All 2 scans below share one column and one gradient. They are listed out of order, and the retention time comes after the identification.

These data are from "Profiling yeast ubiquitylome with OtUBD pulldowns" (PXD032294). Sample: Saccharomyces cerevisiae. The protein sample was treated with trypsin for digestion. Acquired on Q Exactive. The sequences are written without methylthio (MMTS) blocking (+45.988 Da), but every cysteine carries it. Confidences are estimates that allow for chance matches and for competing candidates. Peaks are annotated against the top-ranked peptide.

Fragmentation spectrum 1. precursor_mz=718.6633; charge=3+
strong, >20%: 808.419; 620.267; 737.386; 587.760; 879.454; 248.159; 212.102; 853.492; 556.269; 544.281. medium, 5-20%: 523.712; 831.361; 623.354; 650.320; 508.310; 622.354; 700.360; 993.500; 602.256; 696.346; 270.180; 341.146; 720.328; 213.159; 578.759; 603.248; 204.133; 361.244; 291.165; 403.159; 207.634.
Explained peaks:
m/z 212.102: int PN
m/z 248.159: y_2
m/z 341.146: int PNE
m/z 361.244: y_3
m/z 508.310: y_4
m/z 556.269: b_6-CH4SO
m/z 602.256: b_6-H2O
m/z 603.248: b_6-NH3
m/z 620.267: b_6
m/z 622.354: y_5
m/z 737.386: y_6
m/z 808.419: y_7
m/z 831.361: b_8
m/z 879.454: y_8
m/z 993.500: y_9
Proposed peptide: KM[+15.9949]DASAPNESNNAAN[+0.9840]NFLTK (95%); KM[+15.9949]DASAPNESNNAANN[+0.9840]FLTK (5%)
Too few site-determining ions to place the modification firmly.
RT: 61.8 min

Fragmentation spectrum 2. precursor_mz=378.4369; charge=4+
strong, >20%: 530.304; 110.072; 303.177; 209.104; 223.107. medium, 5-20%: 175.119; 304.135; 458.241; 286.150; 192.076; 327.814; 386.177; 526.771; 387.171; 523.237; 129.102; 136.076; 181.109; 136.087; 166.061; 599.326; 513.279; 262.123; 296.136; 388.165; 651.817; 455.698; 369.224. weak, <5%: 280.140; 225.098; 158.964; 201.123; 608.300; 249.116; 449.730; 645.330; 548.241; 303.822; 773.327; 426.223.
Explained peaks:
m/z 110.072: imm(H)
m/z 136.076: imm(Y)
m/z 175.119: y_1
m/z 181.109: a_2
m/z 209.104: b_2
m/z 225.098: int HS
m/z 286.150: y_2-NH3
m/z 296.136: b_3
m/z 303.177: y_2
m/z 327.814: b_8 3+
m/z 386.177: int NRN[+0.9840]
m/z 449.730: y_8-NH3 2+
m/z 458.241: y_8 2+
m/z 513.279: y_5-NH3
m/z 523.237: int HNRN[+0.9840]
m/z 526.771: y_9 2+
m/z 530.304: y_5
m/z 548.241: b_10 2+
m/z 608.300: y_10 2+
m/z 645.330: y_6
m/z 651.817: y_11 2+
Proposed peptide: AHSYHNRN[+0.9840]GGLQR (98%)
RT: 22.3 min